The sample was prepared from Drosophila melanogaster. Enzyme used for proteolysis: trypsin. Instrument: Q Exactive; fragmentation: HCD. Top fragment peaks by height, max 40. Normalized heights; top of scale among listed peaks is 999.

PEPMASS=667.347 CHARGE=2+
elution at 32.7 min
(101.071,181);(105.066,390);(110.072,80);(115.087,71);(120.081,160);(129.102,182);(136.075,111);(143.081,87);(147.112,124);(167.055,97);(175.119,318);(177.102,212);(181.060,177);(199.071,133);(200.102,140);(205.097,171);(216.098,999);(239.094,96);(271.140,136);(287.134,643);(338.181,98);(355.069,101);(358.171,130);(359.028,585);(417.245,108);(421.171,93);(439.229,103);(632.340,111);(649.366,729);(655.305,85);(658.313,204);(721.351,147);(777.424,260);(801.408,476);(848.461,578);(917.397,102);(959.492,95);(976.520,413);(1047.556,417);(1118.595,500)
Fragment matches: 216.10 (b2) | 649.37 (y5) | 287.13 (b3) | 848.46 (y7) | 1118.60 (y10) | 1047.56 (y9) | 976.52 (y8) | 175.12 (y1) | 777.42 (y6) | 101.07 (imm Q) | 200.10 (int QA) | 271.14 (int QAA) | 199.07 (b2-NH3) | 358.17 (b4) | 136.08 (imm Y) | 632.34 (y5-NH3) | 439.23 (y3) | 338.18 (y2) | 959.49 (y8-NH3) | 143.08 (int AA) | 115.09 (int AA-CO)
Possible sequences:
- SQAAQAQPLTYR - 0.99
Modifications: none
Molecular formula: C57H92N18O19
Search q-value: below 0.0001
Taxon: Drosophila melanogaster
Precursor neutral mass: 1332.679 Da
Order taken from the database: S1-Q2, P8-L9